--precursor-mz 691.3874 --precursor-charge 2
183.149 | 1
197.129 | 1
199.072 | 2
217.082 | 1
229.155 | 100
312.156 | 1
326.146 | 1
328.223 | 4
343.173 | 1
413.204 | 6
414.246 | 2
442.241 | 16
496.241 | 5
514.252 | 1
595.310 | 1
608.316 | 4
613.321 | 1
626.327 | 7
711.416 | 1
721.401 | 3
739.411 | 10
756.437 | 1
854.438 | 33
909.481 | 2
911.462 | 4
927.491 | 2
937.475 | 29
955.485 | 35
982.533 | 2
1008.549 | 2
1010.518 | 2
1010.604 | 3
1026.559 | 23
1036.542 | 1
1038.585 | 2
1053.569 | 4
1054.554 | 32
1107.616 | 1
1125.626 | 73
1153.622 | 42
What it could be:
1) DRAVPSLDTVVPL	confident
Mods: none
Calculated mass: 1380.7613 Da
Precursor mass error: -0.7 ppm
Intensity explained: 93%
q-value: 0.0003
Source protein: Propionyl-CoA carboxylase beta chain, mitochondrial (pccb-1, Q20676)
Precursor neutral mass: 1380.760 Da
Residues the ladder does not order: D1-A3, P5-S6, P12-L13
Interpreted peaks:
internal VP: 197.129
internal DT-18: 199.072
internal DT: 217.082
y2: 229.155
b3-17: 326.146
y3: 328.223
b3: 343.173
internal PSLD: 413.204
a4: 414.246
b4: 442.241
internal PSLDT: 514.252
b6-18: 608.316
internal PSLDTV: 613.321
b6: 626.327
a7: 711.416
b7-18: 721.401
b7: 739.411
b8: 854.438
a9: 927.491
b9-18: 937.475
b9: 955.485
a10: 1026.559
b10-18: 1036.542
b10: 1054.554
a11: 1125.626
b11: 1153.622

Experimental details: Sample origin: Caenorhabditis elegans. Sample details: strain: syp-4::ha(ie29); gfp::cosa-1(meIs8); genotype: HA-tagged SYP-4, GFP-tagged COSA-1; material: meiotic nuclei from germline; time: young adult (48 hours after L1); medium: peptone-enriched nematode growth medium with E. coli OP50; treatment: bait: anti-HA antibody (SYP-4::HA); extract: anti-HA immunoprecipitation, in-gel digestion. Proteins were proteolysed with chymotrypsin.